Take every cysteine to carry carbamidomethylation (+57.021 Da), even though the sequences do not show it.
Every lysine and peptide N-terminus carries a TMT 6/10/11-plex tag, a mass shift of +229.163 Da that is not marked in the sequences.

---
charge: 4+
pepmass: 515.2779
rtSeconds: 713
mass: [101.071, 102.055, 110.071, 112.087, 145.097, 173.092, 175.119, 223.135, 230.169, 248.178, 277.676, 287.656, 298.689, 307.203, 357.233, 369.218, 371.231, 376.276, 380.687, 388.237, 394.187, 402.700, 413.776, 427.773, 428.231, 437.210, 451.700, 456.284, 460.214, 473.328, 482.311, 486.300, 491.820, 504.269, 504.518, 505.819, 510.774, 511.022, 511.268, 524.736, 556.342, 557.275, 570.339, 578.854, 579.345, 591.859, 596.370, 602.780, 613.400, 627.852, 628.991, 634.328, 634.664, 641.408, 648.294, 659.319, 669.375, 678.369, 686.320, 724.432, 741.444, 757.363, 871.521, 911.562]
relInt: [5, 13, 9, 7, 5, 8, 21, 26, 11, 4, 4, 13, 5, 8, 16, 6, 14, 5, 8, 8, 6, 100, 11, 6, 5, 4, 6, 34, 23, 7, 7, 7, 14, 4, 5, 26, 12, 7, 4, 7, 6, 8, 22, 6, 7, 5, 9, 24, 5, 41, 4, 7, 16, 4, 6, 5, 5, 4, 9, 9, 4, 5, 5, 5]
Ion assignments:
101.071,immonium Q
102.055,immonium E
112.087,immonium R-NH3
175.119,y1
223.135,y3(2+)
230.169,tag ion
287.656,y4(2+)
298.689,b3-NH3(2+)
307.203,b3(2+)
371.231,b4(2+)
394.187,y6-NH3(2+)
402.700,y6(2+)
427.773,b5(2+)
428.231,y3-NH3
451.700,y7-NH3(2+)
456.284,b6(2+)
460.214,y7(2+)
505.819,b7(2+)
510.774,precursor-H2O(4+)
511.022,precursor-NH3(4+)
511.268,precursor-NH3(4+) M+1
524.736,y8(2+)
557.275,y4-NH3
570.339,b8(2+)
596.370,b3-NH3
602.780,y10(2+)
613.400,b3
627.852,b9(2+)
659.319,y11(2+)
669.375,b10-H2O(2+)
686.320,y5-NH3
724.432,b4-NH3
911.562,b6
Candidate sequences:
1) RLNQIGVEN(+0.98)TEENRR (confident)
Formula: C81[13C]4H145N28[15N]O30
Monoisotopic mass: 2057.0817 Da
Precursor mass error: +0.4 ppm
Explained intensity: 70%
Backbone bonds with an ion: 10 of 14
Protein match: Fructose-bisphosphate aldolase (ALDOC, A0A8V1AIR0)

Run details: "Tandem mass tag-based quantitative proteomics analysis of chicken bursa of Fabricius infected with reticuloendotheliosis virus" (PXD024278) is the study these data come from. In terms of species, the sample is from Gallus gallus. Conditions of this sample: strain: specific-pathogen-free chicken; material: bursa of Fabricius; fraction: 5. The peptides come from proteins digested with trypsin. These are HCD spectra acquired on Q Exactive Plus.